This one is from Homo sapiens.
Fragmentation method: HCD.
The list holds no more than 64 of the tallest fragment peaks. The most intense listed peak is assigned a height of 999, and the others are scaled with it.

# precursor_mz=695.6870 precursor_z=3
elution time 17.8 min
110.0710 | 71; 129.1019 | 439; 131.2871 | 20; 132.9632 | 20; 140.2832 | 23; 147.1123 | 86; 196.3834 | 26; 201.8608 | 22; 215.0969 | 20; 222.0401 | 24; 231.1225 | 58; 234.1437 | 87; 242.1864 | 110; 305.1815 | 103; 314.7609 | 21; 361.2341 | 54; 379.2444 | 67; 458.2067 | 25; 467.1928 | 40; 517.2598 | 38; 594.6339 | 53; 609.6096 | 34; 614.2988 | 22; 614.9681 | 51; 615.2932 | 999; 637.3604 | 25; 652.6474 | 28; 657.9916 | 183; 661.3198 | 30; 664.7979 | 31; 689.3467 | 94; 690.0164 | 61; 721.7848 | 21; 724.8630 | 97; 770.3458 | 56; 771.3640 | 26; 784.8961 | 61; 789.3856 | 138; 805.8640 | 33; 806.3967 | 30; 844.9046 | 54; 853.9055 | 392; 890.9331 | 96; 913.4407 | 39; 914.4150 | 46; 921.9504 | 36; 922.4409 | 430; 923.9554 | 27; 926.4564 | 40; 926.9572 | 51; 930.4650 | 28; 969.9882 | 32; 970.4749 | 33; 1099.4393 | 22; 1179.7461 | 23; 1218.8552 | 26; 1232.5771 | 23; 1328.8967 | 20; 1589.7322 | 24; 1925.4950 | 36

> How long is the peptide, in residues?
It contains 19 residues.

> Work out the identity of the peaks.
147.1123 -> y1 +K; 234.1437 -> y2 +S; 305.1815 -> y3 +A; 517.2598 -> y5 +PN[Deamidated]; 689.3467 -> y13++; 724.8630 -> y14++ +A; 789.3856 -> y15++ +E; 853.9055 -> y16++ +E; 922.4409 -> y17++ +H; 615.2932 -> y17+++; 657.9916 -> y18+++ +K; 242.1864 -> b2 +IK; 379.2444 -> b3 +H; 784.8961 -> b14++; 890.9331 -> b16++ +PN[Deamidated]; 926.4564 -> b17++ +A; 129.1019 -> y1-H2O; 844.9046 -> y16-H2O++; 361.2341 -> b3-H2O; 690.0164 -> p-NH3+++; 110.0710 -> imm H; 926.9572 -> b17++ isotope

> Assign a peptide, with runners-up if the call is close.
IKHEEAPGHRPTTNPN[Deamidated]ASK, probability 0.99